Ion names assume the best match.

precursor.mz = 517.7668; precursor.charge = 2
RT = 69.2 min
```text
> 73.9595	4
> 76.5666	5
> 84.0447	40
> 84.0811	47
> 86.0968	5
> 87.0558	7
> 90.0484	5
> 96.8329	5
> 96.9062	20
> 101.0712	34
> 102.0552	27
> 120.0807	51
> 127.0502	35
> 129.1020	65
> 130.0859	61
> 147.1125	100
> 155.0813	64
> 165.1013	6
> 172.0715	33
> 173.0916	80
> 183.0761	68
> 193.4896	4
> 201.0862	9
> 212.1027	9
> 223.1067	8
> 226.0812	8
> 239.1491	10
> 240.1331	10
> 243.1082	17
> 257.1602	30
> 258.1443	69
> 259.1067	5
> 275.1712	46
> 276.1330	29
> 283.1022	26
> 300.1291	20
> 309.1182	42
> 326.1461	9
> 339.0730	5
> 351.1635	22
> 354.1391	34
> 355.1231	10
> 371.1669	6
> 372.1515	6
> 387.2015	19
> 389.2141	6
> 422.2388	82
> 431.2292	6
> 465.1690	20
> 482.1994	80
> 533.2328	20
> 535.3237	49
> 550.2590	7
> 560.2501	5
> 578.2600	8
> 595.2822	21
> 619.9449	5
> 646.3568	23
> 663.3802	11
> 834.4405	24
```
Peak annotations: 147.1125: y1, 275.1712: y2, 422.2388: y3, 535.3237: y4, 663.3802: y5, 389.2141: y6^2, 834.4405: y7, 201.0862: b2, 372.1515: b4, 129.1020: y1-18, 130.0859: y1-17, 257.1602: y2-18, 258.1443: y2-17, 646.3568: y5-17, 183.0761: b2-18, 354.1391: b4-18, 355.1231: b4-17, 482.1994: b5-18, 595.2822: b6-18, 102.0552: a1, 173.0916: a2, 172.0715: internal-GN, 243.1082: internal-NQ, 276.1330: internal-FQ, 300.1291: internal-GNQ, 371.1669: internal-AGNQ, 84.0447: immonium E-18, 84.0811: immonium K-17, 86.0968: immonium L/I, 87.0558: immonium N, 101.0712: immonium Q, 120.0807: immonium F
Match: EAGNQLFQK
Estimated probability: 99%
Modified residues: none
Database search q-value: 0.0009
Residues the ladder does not order: E1-A2

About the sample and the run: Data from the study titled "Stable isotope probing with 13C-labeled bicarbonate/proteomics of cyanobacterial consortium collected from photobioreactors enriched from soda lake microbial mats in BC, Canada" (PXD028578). Stable isotope probing with 13C-bicarbonate combined with metaproteomics was used to follow carbon transfer from the cyanobacterium Candidatus Phormidium alkaliphilum to heterotrophic members of an alkaliphilic soda-lake consortium. Cultures from a stirred photobioreactor received 2% 13C bicarbonate under a 16:8 h light:dark cycle. Samples were taken initially and at the end of each day and night over two days. Recorded for this sample: organism: cyanobacterial consortium (Candidatus Phormidium alkaliphilum with heterotrophic bacteria); material: cell pellet; treatment: 13C-bicarbonate (2% 13C); setting: stirred photobioreactor, 16:8 h light:dark. Digestion enzyme: trypsin. Spectra were acquired by HCD fragmentation; the instrument was Q Exactive.